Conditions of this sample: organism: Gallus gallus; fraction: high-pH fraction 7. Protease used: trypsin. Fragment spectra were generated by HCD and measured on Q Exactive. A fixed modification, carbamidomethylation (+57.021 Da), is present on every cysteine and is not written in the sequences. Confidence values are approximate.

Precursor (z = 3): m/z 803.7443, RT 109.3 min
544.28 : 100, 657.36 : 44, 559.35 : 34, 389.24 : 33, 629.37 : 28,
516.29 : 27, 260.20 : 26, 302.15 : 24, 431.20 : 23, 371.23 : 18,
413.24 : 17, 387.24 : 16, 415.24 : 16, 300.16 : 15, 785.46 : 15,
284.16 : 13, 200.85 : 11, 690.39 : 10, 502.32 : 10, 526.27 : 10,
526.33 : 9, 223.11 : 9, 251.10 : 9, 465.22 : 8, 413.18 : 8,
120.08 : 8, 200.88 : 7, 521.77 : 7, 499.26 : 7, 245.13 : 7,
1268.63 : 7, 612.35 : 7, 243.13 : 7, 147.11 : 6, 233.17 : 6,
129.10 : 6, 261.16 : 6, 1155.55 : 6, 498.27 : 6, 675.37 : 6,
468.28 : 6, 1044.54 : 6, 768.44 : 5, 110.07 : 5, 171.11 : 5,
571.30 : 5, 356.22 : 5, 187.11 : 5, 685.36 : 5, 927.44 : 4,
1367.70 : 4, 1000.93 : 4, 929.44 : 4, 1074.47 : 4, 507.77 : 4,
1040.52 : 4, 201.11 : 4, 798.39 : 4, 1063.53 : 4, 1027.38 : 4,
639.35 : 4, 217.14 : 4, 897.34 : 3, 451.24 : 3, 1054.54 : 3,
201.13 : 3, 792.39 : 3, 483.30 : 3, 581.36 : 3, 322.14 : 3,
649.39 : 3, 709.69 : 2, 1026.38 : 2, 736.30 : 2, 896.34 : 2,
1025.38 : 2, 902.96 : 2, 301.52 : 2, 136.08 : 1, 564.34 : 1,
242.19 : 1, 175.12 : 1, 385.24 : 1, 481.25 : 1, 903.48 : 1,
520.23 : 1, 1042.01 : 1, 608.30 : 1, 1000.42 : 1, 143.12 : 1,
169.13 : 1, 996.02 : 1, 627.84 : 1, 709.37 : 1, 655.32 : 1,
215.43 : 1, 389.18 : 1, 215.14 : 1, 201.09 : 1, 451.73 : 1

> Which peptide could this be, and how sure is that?
SYAPHVHHIVLDLECRPTPPA
Assignment confidence: near certain

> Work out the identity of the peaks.
y2 187.11; y3 284.16; y7 798.39; y8 927.44; y9 1040.52; y10 1155.55; y11 1268.63; y12 1367.70; y17^2+ 996.02; y18^2+ 1044.54; b2 251.10; b3 322.14; b6 655.32; b7 792.39; b8 929.44; b8^2+ 465.22; b9^2+ 521.77; b10^2+ 571.30; b11^2+ 627.84; b12^2+ 685.36; b18^2+ 1063.53; b18-H2O^2+ 1054.54; a2 223.11; immonium H 110.07; immonium Y 136.08

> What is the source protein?
tRNA wybutosine-synthesizing protein 2 homolog (TRMT12, A0A8V0YZ63, Gallus gallus), residues 509 to 529.

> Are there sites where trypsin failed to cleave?
No, none.

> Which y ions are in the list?
y2, y3, y7, y8, y9, y10, y11, y12, y17 and y18.